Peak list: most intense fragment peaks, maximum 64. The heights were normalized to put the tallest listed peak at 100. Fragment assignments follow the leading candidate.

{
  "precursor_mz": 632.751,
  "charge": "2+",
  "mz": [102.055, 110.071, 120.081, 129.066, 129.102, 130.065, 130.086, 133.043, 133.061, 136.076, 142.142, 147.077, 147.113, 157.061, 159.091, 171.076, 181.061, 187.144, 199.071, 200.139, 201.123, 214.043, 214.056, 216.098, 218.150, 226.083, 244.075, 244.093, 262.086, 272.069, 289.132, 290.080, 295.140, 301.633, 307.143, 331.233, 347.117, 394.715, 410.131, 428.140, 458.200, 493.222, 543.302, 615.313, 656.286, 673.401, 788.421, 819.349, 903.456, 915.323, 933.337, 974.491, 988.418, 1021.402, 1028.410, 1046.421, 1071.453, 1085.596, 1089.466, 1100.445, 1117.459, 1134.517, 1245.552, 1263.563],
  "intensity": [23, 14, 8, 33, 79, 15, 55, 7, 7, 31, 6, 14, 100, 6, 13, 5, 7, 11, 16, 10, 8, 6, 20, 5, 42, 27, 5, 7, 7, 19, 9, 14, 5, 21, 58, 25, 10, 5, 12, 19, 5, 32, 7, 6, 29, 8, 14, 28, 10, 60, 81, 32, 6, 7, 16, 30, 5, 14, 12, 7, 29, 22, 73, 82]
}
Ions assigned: y1 = 147.113, y2 = 307.143, y3 = 493.222, y4 = 656.286, y5 = 819.349, y7 = 1021.402, b2 = 244.093, y1-H2O = 129.102, y1-NH3 = 130.086, y2-H2O = 289.132, b2-H2O = 226.083, b4-H2O = 428.140, a1 = 102.055, a2 = 216.098, imm. C(cam) = 133.043, imm. Y = 136.076, imm. W = 159.091
Proposed sequence: ENSDYYWC(cam)K
Match probability: 99%
Other possibilities: n/a
Modifications: carbamidomethylation on C8 | Elemental formula: C56H73N13O19S | Theoretical neutral mass: 1263.4866 Da | Matched intensity: 38% | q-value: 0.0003 | Precursor neutral mass: 1263.487 Da

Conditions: Derived from Xenopus laevis. The sample: material: calvaria bone (frontoparietal); time: stage NF60 (metamorphic tadpole). Protein digestion was performed with trypsin. Instrument | Q Exactive HF-X. Multiply charged fragments may be listed at their singly charged m/z, since the data were charge-deconvoluted.